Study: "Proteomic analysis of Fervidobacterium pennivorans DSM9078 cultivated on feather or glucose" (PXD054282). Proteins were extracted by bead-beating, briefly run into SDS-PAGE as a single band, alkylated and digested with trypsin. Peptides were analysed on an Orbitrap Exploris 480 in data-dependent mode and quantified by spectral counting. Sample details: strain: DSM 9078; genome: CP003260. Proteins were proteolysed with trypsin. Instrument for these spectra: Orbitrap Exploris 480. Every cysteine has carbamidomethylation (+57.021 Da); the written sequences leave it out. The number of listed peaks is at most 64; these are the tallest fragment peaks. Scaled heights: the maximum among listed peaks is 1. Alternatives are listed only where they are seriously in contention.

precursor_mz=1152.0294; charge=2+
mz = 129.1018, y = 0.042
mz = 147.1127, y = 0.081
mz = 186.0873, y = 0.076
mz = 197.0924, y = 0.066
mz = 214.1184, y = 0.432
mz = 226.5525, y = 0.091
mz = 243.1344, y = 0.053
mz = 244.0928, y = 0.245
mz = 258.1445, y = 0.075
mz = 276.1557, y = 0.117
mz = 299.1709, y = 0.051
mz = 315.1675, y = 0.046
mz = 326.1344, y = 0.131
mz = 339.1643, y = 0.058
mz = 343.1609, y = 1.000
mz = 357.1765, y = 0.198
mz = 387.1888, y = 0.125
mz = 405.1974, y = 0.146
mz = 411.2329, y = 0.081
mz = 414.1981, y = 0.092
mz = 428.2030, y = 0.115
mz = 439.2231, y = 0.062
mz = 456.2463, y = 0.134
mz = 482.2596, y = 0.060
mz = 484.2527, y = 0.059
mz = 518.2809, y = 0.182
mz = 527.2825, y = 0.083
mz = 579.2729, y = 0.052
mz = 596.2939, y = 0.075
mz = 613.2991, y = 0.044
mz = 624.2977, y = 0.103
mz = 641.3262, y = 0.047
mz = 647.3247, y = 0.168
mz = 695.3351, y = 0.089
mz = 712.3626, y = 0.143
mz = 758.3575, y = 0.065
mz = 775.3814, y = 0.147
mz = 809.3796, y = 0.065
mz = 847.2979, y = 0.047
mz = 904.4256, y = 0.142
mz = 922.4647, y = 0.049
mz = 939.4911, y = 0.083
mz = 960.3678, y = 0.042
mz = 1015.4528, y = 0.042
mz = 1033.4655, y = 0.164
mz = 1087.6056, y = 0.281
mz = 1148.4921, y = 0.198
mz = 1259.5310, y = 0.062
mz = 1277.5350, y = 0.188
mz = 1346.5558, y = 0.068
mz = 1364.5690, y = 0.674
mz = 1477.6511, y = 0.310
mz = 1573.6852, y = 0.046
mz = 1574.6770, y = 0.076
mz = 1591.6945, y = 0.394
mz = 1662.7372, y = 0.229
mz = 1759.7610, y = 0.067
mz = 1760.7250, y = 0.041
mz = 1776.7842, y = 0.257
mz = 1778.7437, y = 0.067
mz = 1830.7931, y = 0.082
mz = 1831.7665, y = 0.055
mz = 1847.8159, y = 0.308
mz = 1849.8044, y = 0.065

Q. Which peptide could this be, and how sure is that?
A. VNEIANANLSEDEEQELEEK (prob. 0.99)

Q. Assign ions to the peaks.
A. {"147.1127": "y1+", "276.1557": "y2+", "405.1974": "y3+", "518.2809": "y4+", "647.3247": "y5+", "775.3814": "y6+", "904.4256": "y7+", "1033.4655": "y8+", "1148.4921": "y9+", "1277.5350": "y10+", "1364.5690": "y11+", "1477.6511": "y12+", "1591.6945": "y13+", "1662.7372": "y14+", "1776.7842": "y15+", "1847.8159": "y16+", "214.1184": "b2+", "343.1609": "b3+", "456.2463": "b4+", "527.2825": "b5+", "641.3262": "b6+", "712.3626": "b7+", "939.4911": "b9+", "129.1018": "y1-H2O+", "258.1445": "y2-H2O+", "387.1888": "y3-H2O+", "758.3575": "y6-NH3+", "1015.4528": "y8-H2O+", "1259.5310": "y10-H2O+", "1346.5558": "y11-H2O+", "1573.6852": "y13-H2O+", "1574.6770": "y13-NH3+", "1759.7610": "y15-NH3+", "1830.7931": "y16-NH3+", "197.0924": "b2-NH3+", "326.1344": "b3-NH3+", "439.2231": "b4-NH3+", "624.2977": "b6-NH3+", "695.3351": "b7-NH3+", "809.3796": "b8-NH3+", "922.4647": "b9-NH3+", "315.1675": "a3+", "186.0873": "int(AN)", "243.1344": "int(EI)", "244.0928": "int(NE)", "299.1709": "int(IAN)", "339.1643": "int(NEI-H2O)", "357.1765": "int(NEI)"}

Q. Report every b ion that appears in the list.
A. b2, b3, b4, b5, b6, b7 and b9.

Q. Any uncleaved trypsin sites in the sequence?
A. No.